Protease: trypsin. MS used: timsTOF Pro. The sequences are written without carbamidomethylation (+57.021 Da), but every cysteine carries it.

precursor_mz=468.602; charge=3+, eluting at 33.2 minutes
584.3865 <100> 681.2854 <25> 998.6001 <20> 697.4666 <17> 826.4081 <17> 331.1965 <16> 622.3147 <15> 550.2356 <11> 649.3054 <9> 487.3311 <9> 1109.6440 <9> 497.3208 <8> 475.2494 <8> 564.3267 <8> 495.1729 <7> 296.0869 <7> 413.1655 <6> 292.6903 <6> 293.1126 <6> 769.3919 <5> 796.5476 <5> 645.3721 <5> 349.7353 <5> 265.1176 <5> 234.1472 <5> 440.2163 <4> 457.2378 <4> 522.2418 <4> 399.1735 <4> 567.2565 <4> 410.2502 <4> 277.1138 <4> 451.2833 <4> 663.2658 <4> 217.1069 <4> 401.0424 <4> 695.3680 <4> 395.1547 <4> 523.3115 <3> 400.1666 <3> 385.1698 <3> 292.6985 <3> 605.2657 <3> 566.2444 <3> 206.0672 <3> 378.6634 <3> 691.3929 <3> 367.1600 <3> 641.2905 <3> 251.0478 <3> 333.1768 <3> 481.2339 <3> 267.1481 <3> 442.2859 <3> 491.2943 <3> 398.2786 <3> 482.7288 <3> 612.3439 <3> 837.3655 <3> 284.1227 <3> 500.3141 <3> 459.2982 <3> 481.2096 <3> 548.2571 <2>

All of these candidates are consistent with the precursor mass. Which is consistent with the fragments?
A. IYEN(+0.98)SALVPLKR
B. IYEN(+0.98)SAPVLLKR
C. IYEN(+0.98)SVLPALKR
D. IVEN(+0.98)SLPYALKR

Answer: C

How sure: 0.98
Assigned peaks: 292.6985 -> y_5²⁺, 442.2859 -> y_8²⁺, 487.3311 -> y_4, 491.2943 -> y_9-NH3²⁺, 495.1729 -> int. YEN(+0.98)S, 564.3267 -> y_10²⁺, 584.3865 -> y_5, 697.4666 -> y_6, 796.5476 -> y_7, 998.6001 -> y_9, 1109.6440 -> y_10-H2O